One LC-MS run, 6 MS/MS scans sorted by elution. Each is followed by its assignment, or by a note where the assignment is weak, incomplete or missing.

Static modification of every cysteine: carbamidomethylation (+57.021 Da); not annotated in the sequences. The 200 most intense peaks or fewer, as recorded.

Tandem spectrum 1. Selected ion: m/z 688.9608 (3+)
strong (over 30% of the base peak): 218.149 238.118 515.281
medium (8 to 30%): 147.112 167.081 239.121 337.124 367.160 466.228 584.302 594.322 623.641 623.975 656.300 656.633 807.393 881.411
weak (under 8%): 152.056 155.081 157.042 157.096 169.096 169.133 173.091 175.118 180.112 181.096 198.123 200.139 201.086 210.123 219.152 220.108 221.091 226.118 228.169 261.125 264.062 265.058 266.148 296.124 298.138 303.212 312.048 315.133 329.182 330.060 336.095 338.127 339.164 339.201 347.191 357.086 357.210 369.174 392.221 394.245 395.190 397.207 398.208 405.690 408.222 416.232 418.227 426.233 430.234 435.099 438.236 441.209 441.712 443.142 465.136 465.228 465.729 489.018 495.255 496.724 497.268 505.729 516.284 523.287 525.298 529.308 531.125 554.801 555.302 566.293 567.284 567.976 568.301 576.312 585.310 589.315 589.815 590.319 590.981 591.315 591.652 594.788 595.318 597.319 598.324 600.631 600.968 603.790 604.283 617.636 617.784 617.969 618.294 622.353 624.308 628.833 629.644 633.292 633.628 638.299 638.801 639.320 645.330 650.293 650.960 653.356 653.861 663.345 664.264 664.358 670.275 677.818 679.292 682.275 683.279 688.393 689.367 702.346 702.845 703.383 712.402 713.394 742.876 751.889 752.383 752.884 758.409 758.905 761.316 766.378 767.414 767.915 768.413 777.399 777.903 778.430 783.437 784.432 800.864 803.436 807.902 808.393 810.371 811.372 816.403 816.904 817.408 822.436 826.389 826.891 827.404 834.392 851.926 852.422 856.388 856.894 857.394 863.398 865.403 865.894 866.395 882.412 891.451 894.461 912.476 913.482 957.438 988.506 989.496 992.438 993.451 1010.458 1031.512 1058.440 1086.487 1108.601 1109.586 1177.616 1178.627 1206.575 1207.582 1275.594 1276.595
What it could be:
#1 S[Phospho]PAEVKS[Phospho]PVEAKS[Phospho]PAEAK - 0.95
PTMs: phosphorylation on S1, phosphorylation on S7 and phosphorylation on S13; Theoretical neutral mass: 2063.8619 Da; Precursor mass error: -0.6 ppm; Bonds covered: 14 of 17; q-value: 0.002; From protein: Neurofilament heavy polypeptide (Nefh, P16884); Organism: Rattus norvegicus
Peak annotations: 147.112 -> y1+, 167.081 -> b2-H3PO4+, 169.096 -> int PA, 173.091 -> int AE-CO, 200.139 -> y2-H2O+, 201.086 -> int AE, 218.149 -> y2+, 219.152 -> y2+ M+1, 228.169 -> int VK, 238.118 -> b3-H3PO4+, 239.121 -> b3-H3PO4+ M+1, 265.058 -> b2+, 298.138 -> int PAE, 329.182 -> y3-H2O+, 336.095 -> b3+, 339.201 -> int EVK-H2O, 347.191 -> y3+, 357.210 -> int EVK, 367.160 -> b4-H3PO4+, 369.174 -> int PAEA, 392.221 -> y8-H3PO4++, 397.207 -> int PAEV, 398.208 -> int PAEV M+1, 405.690 -> y7++, 418.227 -> y4+, 441.209 -> y8++, 441.712 -> y8++ M+1, 465.136 -> b4+, 466.228 -> b5-H3PO4+, 496.724 -> y9-H2O++, 497.268 -> y5-H2O+, 505.729 -> y9++, 515.281 -> y5+, 516.284 -> y5+ M+1, 525.298 -> int PAEVK, 554.801 -> y11-H3PO4++, 555.302 -> y11-H3PO4++ M+1, 584.302 -> y6-H3PO4+, 585.310 -> y6-H3PO4+ M+1, 594.322 -> b6-H3PO4+, 594.788 -> y11-H2O++, 603.790 -> y11++, 633.292 -> y17+++, 633.628 -> y17+++ M+1, 638.299 -> y12-H3PO4++, 638.801 -> y12-H3PO4++ M+1, 656.300 -> parent-H3PO4+++, 656.633 -> parent-H3PO4+++ M+1, 664.264 -> y6-H2O+, 682.275 -> y6+, 683.279 -> y6+ M+1, 702.346 -> y13-H3PO4++, 702.845 -> y13-H3PO4++ M+1, 712.402 -> y7-H3PO4+, 751.889 -> y14-H3PO4++, 761.316 -> b7-H3PO4+, 783.437 -> y8-H3PO4+, 800.864 -> y14++, 810.371 -> y7+, 811.372 -> y7+ M+1, 816.403 -> y15-H3PO4++, 816.904 -> y15-H3PO4++ M+1, 817.408 -> y15-H3PO4++ M+2, 851.926 -> y16-H3PO4++, 852.422 -> y16-H3PO4++ M+1, 856.388 -> y15-H2O++, 856.894 -> y15-H2O++ M+1, 857.394 -> y15-H2O++ M+2, 863.398 -> y8-H2O+, 881.411 -> y8+, 882.412 -> y8+ M+1, 912.476 -> y9-H3PO4+, 913.482 -> y9-H3PO4+ M+1, 957.438 -> b9-H3PO4+, 992.438 -> y9-H2O+, 1010.458 -> y9+, 1086.487 -> b10-H3PO4+, 1108.601 -> y11-H3PO4+, 1206.575 -> y11+, 1207.582 -> y11+ M+1, 1275.594 -> y12-H3PO4+, 1276.595 -> y12-H3PO4+ M+1

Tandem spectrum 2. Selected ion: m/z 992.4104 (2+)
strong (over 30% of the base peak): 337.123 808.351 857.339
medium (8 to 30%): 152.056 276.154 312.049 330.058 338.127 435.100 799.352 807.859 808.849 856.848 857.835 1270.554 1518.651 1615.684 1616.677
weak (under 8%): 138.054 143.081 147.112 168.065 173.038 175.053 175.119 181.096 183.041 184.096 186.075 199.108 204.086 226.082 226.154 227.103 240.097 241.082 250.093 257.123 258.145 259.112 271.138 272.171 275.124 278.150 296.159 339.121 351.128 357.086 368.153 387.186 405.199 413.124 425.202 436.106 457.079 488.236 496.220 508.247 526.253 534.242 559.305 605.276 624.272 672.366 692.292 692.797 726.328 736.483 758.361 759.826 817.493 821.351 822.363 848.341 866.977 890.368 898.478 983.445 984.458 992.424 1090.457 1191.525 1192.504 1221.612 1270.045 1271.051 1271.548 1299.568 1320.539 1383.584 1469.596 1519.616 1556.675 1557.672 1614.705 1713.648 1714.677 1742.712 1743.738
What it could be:
#1 AAQPPT[Phospho]ETAESSQ[Deamidated]AEEEK - 0.90
PTMs: phosphorylation on T6 and deamidation on Q13; Theoretical neutral mass: 1982.7994 Da; Precursor mass error: +3.5 ppm; Bonds covered: 8 of 17; From protein: Neuromodulin (Gap43, P07936); Organism: Rattus norvegicus
Peak annotations: 143.081 -> b2+, 147.112 -> y1+, 258.145 -> y2-H2O+, 271.138 -> b3+, 276.154 -> y2+, 387.186 -> y3-H2O+, 405.199 -> y3+, 534.242 -> y4+, 605.276 -> y5+, 759.826 -> y14-H3PO4++, 808.351 -> y15-H3PO4++, 808.849 -> y15-H3PO4++ M+1, 821.351 -> y7+, 848.341 -> y15-H2O++, 857.339 -> y15++, 857.835 -> y15++ M+1, 890.368 -> y8-H2O+, 1090.457 -> y10-H2O+, 1320.539 -> y12-H2O+, 1518.651 -> y14-H3PO4+, 1615.684 -> y15-H3PO4+, 1616.677 -> y15-H3PO4+ M+1, 1713.648 -> y15+, 1743.738 -> y16-H3PO4+

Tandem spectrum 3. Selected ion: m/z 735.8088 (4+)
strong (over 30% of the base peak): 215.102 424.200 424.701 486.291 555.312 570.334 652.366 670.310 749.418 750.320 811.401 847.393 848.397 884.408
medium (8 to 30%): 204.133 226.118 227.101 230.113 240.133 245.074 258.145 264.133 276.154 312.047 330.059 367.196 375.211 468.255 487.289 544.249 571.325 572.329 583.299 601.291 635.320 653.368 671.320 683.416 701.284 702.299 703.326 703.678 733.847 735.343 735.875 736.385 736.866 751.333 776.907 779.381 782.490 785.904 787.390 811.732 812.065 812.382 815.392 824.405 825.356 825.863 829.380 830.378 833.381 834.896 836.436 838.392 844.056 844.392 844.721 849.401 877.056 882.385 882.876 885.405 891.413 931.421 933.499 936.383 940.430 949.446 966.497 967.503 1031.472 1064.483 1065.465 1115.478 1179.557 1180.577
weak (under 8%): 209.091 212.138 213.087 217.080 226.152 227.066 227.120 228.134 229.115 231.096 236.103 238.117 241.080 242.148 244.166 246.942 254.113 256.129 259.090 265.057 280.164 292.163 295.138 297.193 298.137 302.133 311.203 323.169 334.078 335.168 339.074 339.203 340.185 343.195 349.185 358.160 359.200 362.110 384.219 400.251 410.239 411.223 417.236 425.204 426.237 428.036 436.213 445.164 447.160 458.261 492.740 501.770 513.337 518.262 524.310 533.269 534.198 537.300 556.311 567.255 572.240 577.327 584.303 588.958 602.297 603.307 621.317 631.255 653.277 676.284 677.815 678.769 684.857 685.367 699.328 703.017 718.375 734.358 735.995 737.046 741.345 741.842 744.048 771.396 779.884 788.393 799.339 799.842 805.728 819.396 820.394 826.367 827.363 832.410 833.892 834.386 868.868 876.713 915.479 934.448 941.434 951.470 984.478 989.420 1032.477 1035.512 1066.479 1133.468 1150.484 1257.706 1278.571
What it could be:
#1 DVSDERLS[Phospho]PAKS[Phospho]PSLS[Phospho]PSPPS[Phospho]PIEK - 0.65
#2 DVSDERLS[Phospho]PAKS[Phospho]PS[Phospho]LSPSPPS[Phospho]PIEK - 0.20
#3 DVSDERLS[Phospho]PAKSPS[Phospho]LS[Phospho]PSPPS[Phospho]PIEK - 0.10
Positional isomers that this scan does not fully resolve.
From protein: Microtubule-associated protein 1B (Map1b, P15205); Organism: Rattus norvegicus
Peak annotations, taking the likeliest candidate: 215.102 -> b2+, 217.080 -> int DE-CO, 227.066 -> int DE-H2O, 245.074 -> int DE, 258.145 -> y2-H2O+, 265.057 -> int S[Phospho]P, 276.154 -> y2+, 297.193 -> int PAK, 302.133 -> b3+, 340.185 -> int PIE, 362.110 -> int PPS[Phospho], 375.211 -> y7-H3PO4++, 424.200 -> y7++, 424.701 -> y7++ M+1, 425.204 -> y7++ M+2, 486.291 -> y4+, 555.312 -> y5-H3PO4+, 556.311 -> y5-H3PO4+ M+1, 652.366 -> y6-H3PO4+, 653.368 -> y6-H3PO4+ M+1, 699.328 -> y13-H3PO4++, 701.284 -> int PPS[Phospho]PIE, 702.299 -> b6+, 749.418 -> y7-H3PO4+, 787.390 -> a7+, 788.393 -> a7+ M+1, 815.392 -> b7+, 829.380 -> y7-H2O+, 830.378 -> y7-H2O+ M+1, 847.393 -> y7+, 848.397 -> y7+ M+1, 849.401 -> y7+ M+2, 884.408 -> b8-H3PO4+, 885.405 -> b8-H3PO4+ M+1, 933.499 -> y9-H3PO4+, 1031.472 -> y9+, 1032.477 -> y9+ M+1, 1150.484 -> b10+, 1180.577 -> b11-H3PO4+, 1278.571 -> b11+

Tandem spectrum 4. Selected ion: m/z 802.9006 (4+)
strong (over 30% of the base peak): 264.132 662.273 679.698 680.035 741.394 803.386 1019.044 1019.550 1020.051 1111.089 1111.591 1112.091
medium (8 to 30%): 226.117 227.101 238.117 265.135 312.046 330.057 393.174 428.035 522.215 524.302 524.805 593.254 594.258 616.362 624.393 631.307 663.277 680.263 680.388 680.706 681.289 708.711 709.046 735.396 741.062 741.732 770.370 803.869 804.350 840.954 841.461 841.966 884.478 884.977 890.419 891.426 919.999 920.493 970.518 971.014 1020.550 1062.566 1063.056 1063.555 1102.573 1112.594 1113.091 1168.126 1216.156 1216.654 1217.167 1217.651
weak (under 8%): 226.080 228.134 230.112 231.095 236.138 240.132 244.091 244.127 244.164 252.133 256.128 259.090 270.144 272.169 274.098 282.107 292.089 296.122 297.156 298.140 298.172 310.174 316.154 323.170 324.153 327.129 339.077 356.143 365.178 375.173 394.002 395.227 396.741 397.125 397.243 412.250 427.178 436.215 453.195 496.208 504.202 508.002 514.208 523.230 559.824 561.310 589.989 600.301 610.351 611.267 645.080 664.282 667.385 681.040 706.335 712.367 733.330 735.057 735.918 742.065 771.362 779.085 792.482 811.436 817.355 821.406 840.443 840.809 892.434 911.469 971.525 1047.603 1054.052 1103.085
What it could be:
#1 S[Phospho]PPEEASPLPSPTASPNHTLAPASPAPVRPR - 0.80
#2 SPPEEAS[Phospho]PLPSPTASPNHTLAPASPAPVRPR - 0.15
Positional isomers that this scan does not fully resolve.
Peak annotations, taking the likeliest candidate: 227.101 -> int PE, 231.095 -> int EE-CO, 238.117 -> int ASP-H2O, 240.132 -> int APA, 252.133 -> int PTA-H2O, 256.128 -> int ASP, 259.090 -> int EE, 264.132 -> b3-H3PO4+, 265.135 -> b3-H3PO4+ M+1, 270.144 -> int PTA, 272.169 -> y2+, 298.172 -> int SPL, 324.153 -> int PPE, 356.143 -> int PEE, 393.174 -> b4-H3PO4+, 395.227 -> int SPLP, 396.741 -> y7++, 397.243 -> y7++ M+1, 427.178 -> int PEEA, 453.195 -> int PPEE, 514.208 -> int PEEAS, 522.215 -> b5-H3PO4+, 524.302 -> y10++, 524.805 -> y10++ M+1, 559.824 -> y11++, 589.989 -> y17+++, 593.254 -> b6-H3PO4+, 594.258 -> b6-H3PO4+ M+1, 611.267 -> int PPEEAS, 616.362 -> y12++, 624.393 -> y5+, 679.698 -> y20+++, 680.035 -> y20+++ M+1, 708.711 -> y21+++, 709.046 -> y21+++ M+1, 741.062 -> y22+++, 741.394 -> y22+++ M+1, 741.732 -> y22+++ M+2, 742.065 -> y22+++ M+3, 792.482 -> y7+, 840.954 -> y16++, 841.461 -> y16++ M+1, 841.966 -> y16++ M+2, 884.478 -> y17++, 884.977 -> y17++ M+1, 890.419 -> b9-H3PO4+, 891.426 -> b9-H3PO4+ M+1, 892.434 -> b9-H3PO4+ M+2, 919.999 -> y18++, 920.493 -> y18++ M+1, 970.518 -> y19++, 971.014 -> y19++ M+1, 1019.044 -> y20++, 1019.550 -> y20++ M+1, 1020.051 -> y20++ M+2, 1020.550 -> y20++ M+3, 1047.603 -> y10+, 1054.052 -> y21-NH3++, 1062.566 -> y21++, 1102.573 -> y22-NH3++, 1111.089 -> y22++, 1111.591 -> y22++ M+1, 1112.091 -> y22++ M+2, 1112.594 -> y22++ M+3, 1216.156 -> y24++, 1216.654 -> y24++ M+1

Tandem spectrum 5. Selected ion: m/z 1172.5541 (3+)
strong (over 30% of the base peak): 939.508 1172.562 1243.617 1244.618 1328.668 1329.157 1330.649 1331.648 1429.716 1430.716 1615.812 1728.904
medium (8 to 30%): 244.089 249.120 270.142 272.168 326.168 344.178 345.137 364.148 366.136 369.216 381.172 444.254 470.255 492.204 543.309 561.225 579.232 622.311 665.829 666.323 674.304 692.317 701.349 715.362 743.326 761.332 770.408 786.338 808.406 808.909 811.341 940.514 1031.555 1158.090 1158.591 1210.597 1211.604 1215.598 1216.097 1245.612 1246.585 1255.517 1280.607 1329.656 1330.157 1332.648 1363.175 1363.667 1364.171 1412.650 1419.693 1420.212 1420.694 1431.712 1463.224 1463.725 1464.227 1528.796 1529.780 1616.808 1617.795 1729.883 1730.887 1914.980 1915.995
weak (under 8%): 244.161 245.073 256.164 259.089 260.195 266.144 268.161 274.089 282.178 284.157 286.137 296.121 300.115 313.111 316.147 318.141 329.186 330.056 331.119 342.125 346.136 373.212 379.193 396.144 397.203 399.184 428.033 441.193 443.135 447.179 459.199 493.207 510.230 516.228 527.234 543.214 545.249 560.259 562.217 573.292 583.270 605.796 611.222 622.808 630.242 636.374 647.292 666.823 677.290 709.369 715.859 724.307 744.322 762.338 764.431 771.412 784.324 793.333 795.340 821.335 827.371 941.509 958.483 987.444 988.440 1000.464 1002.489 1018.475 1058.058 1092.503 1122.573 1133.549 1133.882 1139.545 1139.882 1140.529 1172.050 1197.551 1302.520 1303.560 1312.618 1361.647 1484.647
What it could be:
#1 FTDQSLS[Phospho]PEDAESLSVLSVVSPDTTKQEATPR via the M+1 peak - 0.99
PTMs: phosphorylation on S7; Theoretical neutral mass: 3513.6400 Da; Bonds covered: 23 of 31; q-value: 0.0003
Peak annotations: 244.089 -> int DQ, 245.073 -> int ED, 249.120 -> b2+, 270.142 -> int ATP, 272.168 -> y2+, 284.157 -> int VSP, 300.115 -> int SPD, 313.111 -> int DQS-H2O, 331.119 -> int DQS, 342.125 -> int PED, 345.137 -> int TDQ, 346.136 -> int TDQ M+1, 364.148 -> b3+, 373.212 -> y3+, 399.184 -> int VSPD, 444.254 -> y4+, 492.204 -> b4+, 493.207 -> b4+ M+1, 561.225 -> b5-H2O+, 562.217 -> b5-NH3+, 573.292 -> y5+, 579.232 -> b5+, 622.311 -> y11++, 622.808 -> y11++ M+1, 665.829 -> y12++, 674.304 -> b6-H2O+, 692.317 -> b6+, 701.349 -> y6+, 715.362 -> y13++, 715.859 -> y13++ M+1, 761.332 -> b7-H3PO4+, 762.338 -> b7-H3PO4+ M+1, 808.406 -> y15++, 808.909 -> y15++ M+1, 987.444 -> b9-H3PO4+, 988.440 -> b9-H3PO4+ M+1, 1031.555 -> y9+, 1058.058 -> y20++, 1122.573 -> y21++, 1139.545 -> parent-H3PO4+++, 1139.882 -> parent-H3PO4+++ M+1, 1158.090 -> y22++, 1158.591 -> y22++ M+1, 1215.598 -> y23++, 1216.097 -> y23++ M+1, 1243.617 -> y11+, 1244.618 -> y11+ M+1, 1245.612 -> y11+ M+2, 1302.520 -> b12-H3PO4+, 1312.618 -> y12-H2O+, 1328.668 -> y25++, 1330.649 -> y12+, 1331.648 -> y12+ M+1, 1332.648 -> y12+ M+2, 1363.175 -> y26-H3PO4++, 1363.667 -> y26-H3PO4++ M+1, 1364.171 -> y26-H3PO4++ M+2, 1419.693 -> y27-H3PO4++, 1429.716 -> y13+, 1430.716 -> y13+ M+1, 1431.712 -> y13+ M+2, 1463.224 -> y28-H3PO4++, 1463.725 -> y28-H3PO4++ M+1, 1464.227 -> y28-H3PO4++ M+2, 1528.796 -> y14+, 1615.812 -> y15+, 1616.808 -> y15+ M+1, 1728.904 -> y16+, 1914.980 -> y18+, 1915.995 -> y18+ M+1

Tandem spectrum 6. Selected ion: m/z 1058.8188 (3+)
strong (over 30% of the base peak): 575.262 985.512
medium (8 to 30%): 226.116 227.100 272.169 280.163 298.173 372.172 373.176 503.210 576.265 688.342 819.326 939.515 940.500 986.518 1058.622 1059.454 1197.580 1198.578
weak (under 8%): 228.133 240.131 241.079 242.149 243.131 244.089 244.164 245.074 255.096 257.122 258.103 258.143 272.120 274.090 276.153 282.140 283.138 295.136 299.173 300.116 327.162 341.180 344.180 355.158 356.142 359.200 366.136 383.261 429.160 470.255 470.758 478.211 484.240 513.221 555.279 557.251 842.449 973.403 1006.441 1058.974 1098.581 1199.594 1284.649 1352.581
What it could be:
#1 SPQGLSDTGYSSDGISGS[Phospho]LGEIPSLIPSDEK via the M+1 peak - 0.30
#2 SPQGLSDTGYSSDGIS[Phospho]GSLGEIPSLIPSDEK via the M+1 peak - 0.20
#3 SPQGLSDTGYSS[Phospho]DGISGSLGEIPSLIPSDEK via the M+1 peak - 0.15
#4 SPQGLSDTGYS[Phospho]SDGISGSLGEIPSLIPSDEK via the M+1 peak - 0.10
#5 something else - 0.25
Positional isomers that this scan does not fully resolve.
Peak annotations, taking the likeliest candidate: 258.143 -> y2-H2O+, 276.153 -> y2+, 280.163 -> int IPS-H2O, 283.138 -> int PQG, 295.136 -> b3-H2O+, 298.173 -> int IPS, 299.173 -> int IPS M+1, 300.116 -> int PSD, 429.160 -> int PSDE, 478.211 -> y4+, 557.251 -> y5-H2O+, 575.262 -> y5+, 576.265 -> y5+ M+1, 688.342 -> y6+, 985.512 -> y9+, 986.518 -> y9+ M+1, 1006.441 -> b10+, 1284.649 -> y12+

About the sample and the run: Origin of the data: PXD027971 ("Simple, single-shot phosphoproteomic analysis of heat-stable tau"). Species in the dataset: Macaca mulatta and Rattus norvegicus. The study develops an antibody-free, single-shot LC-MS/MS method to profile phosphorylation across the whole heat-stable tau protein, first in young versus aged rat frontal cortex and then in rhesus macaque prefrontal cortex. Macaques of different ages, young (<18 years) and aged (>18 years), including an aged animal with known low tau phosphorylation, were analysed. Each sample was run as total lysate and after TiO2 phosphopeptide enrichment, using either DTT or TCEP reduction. The proteins were cleaved with trypsin. MS instrument: Q Exactive.